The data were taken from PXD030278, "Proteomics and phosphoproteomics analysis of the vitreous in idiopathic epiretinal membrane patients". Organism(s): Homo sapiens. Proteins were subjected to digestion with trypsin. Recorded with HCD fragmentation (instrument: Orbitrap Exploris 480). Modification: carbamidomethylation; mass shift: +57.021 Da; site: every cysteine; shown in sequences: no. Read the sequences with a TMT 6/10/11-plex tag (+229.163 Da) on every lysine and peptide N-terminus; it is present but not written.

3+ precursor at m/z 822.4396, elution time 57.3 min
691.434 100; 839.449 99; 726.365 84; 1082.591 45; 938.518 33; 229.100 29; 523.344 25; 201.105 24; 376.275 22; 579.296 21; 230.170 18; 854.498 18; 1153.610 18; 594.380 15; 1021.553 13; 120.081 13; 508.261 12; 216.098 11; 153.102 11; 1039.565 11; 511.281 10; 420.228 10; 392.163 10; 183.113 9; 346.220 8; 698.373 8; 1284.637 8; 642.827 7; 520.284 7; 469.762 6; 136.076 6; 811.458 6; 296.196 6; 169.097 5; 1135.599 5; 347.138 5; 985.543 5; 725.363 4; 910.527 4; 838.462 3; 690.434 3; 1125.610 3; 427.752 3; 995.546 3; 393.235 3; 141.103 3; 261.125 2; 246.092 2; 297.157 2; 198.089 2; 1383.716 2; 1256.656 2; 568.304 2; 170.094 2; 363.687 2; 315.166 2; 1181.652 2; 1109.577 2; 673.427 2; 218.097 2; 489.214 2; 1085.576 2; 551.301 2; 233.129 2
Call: YDAFLVTNMVPMYPAFK
Confidence: 0.99
Mods: only the fixed ones
Calculated mass: 2464.2940 Da
Explained intensity: 89%
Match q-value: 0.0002
From protein: Autotaxin (ENPP2, Q13822)
Residues: 694-710
Protein's organism: Homo sapiens
Neutral mass: 2464.297 Da
Fragment matches:
691.434 100 (y4); 839.449 99 (b5); 726.365 84 (b4); 1082.591 45 (y7); 938.518 33 (b6); 229.100 29 (internal PM); 523.344 25 (y2); 201.105 24 (internal PM-CO); 376.275 22 (y1); 579.296 21 (b3); 230.170 18 (tag ion); 854.498 18 (y5); 1153.610 18 (b8); 594.380 15 (y3); 1021.553 13 (b7-H2O); 120.081 13 (imm F); 508.261 12 (b2); 216.098 11 (internal TN); 153.102 11 (?); 1039.565 11 (b7); 511.281 10 (?); 420.228 10 (?); 392.163 10 (internal PMY); 183.113 9 (?); 346.220 8 (y4^2+); 698.373 8 (a4); 1284.637 8 (b9); 642.827 7 (?); 520.284 7 (?); 469.762 6 (?); 136.076 6 (imm Y); 811.458 6 (a5); 296.196 6 (?); 169.097 5 (internal PA); 1135.599 5 (b8-H2O); 347.138 5 (internal TNM); 985.543 5 (y6); 725.363 4 (?); 910.527 4 (a6); 838.462 3 (?); 690.434 3 (?); 1125.610 3 (a8); 427.752 3 (y5^2+); 995.546 3 (?); 393.235 3 (b1); 141.103 3 (internal PA-CO); 261.125 2 (internal YP); 246.092 2 (internal NM); 297.157 2 (internal VTN-H2O); 198.089 2 (internal TN-H2O); 1383.716 2 (b10); 1256.656 2 (a9); 568.304 2 (?); 170.094 2 (?); 363.687 2 (?); 315.166 2 (internal VTN); 1181.652 2 (y8); 1109.577 2 (?); 673.427 2 (y4-H2O); 218.097 2 (internal NM-CO); 489.214 2 (internal PMYP); 1085.576 2 (?); 551.301 2 (a3); 233.129 2 (internal YP-CO)